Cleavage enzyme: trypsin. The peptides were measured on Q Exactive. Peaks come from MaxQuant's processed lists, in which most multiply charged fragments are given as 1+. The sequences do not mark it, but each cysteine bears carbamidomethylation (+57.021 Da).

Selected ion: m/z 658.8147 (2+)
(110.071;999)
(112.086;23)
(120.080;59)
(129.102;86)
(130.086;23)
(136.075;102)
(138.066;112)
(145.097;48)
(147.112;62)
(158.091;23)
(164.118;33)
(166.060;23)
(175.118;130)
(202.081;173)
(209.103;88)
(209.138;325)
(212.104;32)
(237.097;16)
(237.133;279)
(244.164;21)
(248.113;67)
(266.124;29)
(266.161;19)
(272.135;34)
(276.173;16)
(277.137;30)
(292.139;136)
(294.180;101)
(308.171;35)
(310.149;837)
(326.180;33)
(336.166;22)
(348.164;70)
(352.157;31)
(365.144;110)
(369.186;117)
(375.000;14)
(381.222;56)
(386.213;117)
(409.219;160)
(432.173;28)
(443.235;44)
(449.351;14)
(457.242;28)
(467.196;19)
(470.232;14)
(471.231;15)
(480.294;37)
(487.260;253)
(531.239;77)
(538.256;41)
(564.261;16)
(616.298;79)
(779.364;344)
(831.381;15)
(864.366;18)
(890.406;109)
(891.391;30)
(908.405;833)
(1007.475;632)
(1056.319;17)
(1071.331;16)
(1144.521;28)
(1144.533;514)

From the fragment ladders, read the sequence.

Converting the precursor at m/z 658.8147 (2+) to neutral mass gives 1315.615 Da.

Beginning at water plus a proton (19.018), read the y ions from the C-terminus:
y1 175.118: +156.100 = R
y3 386.213: +211.095 = a gap, perhaps N + P
y4 487.260: +101.047 = T
y5 616.298: +129.038 = E
y6 779.364: +163.066 = Y
y7 908.405: +129.041 = E
y8 1007.475: +99.070 = V
y9 1144.533: +137.058 = H
Last y ion to MH+: 172.09 = a gap, perhaps A + T

b ions in order from the N-terminus, measured from a proton (1.007):
b 310.149: +309.142 = a gap (residues unknown)
b 409.219: +99.070 = V
b 538.256: +129.037 = E

What the steps support is <172.09>HVEYET<211.095>R; they leave the rest open.

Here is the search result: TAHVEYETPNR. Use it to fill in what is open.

TA weighs 172.085, for the gap of 172.09.
PN weighs 211.096, for the gap of 211.095.
Total: 1315.616 Da calculated, 1315.615 Da from the precursor.

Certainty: 99%
Matched peaks: y1+ = 175.118, y3+ = 386.213, y4+ = 487.260, y5+ = 616.298, y6+ = 779.364, y7+ = 908.405, y8+ = 1007.475, y9+ = 1144.533, b3+ = 310.149, b4+ = 409.219, b5+ = 538.256, y1-NH3+ = 158.091, y2-NH3+ = 272.135, y3-NH3+ = 369.186, y4-NH3+ = 470.232, y9-NH3++ = 564.261, b3-H2O+ = 292.139, a2+ = 145.097, a4+ = 381.222, int. AH = 209.103, int. HV-CO = 209.138, int. PN = 212.104, int. HV = 237.133, int. AHV = 308.171, immonium H = 110.071, immonium R-NH3 = 112.086, immonium Y = 136.075